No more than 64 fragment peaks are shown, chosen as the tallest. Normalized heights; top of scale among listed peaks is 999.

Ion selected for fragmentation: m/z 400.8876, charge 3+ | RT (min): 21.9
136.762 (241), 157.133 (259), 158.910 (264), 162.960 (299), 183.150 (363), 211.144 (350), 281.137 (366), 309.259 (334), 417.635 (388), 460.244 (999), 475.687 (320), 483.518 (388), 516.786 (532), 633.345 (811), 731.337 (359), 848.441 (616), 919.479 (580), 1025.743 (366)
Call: APLASQGWKSR
Conf.: 90%
Not ruled out: none
Modifications: none
Molecular formula: C53H85N17O15
From protein: Probable ATP-dependent RNA helicase DDX28 (DDX28, Q9NUL7)
Residues: 90-100
Species: Homo sapiens
Order not shown by the fragments: A1-P2, S5-Q6, G7-R11
Assigned peaks:
183.15  internal PL-CO
211.14  internal PL
460.24  y8 2+
516.79  y9 2+
633.35  y5
848.44  y7
919.48  y8

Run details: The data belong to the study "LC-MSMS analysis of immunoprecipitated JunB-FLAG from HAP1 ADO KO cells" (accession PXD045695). The analysed material came from Homo sapiens. Experimental condition: strain: HAP1; material: cells; genotype: ADO knockout, transfected with JUNB-FLAG plasmid; health: chronic myelogenous leukemia derived cell line; treatment: non-targeting control siRNA; dose: 25 nM siRNA; medium: IMDM; extract: JUNB-FLAG immunoprecipitation (Flag-Trap), Arg-C digest. Instrument used: Orbitrap Eclipse. Fragmentation used: HCD.